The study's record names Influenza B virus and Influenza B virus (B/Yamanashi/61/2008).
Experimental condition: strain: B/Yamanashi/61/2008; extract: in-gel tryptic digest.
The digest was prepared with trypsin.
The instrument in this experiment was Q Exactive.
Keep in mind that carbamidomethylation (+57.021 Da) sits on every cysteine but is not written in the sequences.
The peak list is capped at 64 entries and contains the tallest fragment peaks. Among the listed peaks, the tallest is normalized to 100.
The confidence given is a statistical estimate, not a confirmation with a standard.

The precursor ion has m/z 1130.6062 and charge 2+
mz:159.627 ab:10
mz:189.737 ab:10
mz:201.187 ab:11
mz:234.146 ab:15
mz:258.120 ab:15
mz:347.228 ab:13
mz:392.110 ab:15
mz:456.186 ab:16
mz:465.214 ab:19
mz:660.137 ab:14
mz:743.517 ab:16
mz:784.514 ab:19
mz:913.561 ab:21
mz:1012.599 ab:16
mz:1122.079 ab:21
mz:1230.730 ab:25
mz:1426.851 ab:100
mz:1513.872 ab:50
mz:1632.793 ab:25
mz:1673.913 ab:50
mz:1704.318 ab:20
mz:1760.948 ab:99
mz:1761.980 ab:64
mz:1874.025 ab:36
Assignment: GGSGQISCSPVFAVERPIALSK, probability 0.50 or GGSGQISCSPVFAVERPIAISK, probability 0.50
I/L variants: identical fragment masses.
Annotation (top candidate): 234.146 [y2], 347.228 [y3], 784.514 [y7], 913.561 [y8], 1122.079 [precursor-NH3 2+], 1230.730 [y11], 1426.851 [y13], 1513.872 [y14], 1632.793 [b16], 1673.913 [y15], 1760.948 [y16], 1874.025 [y17]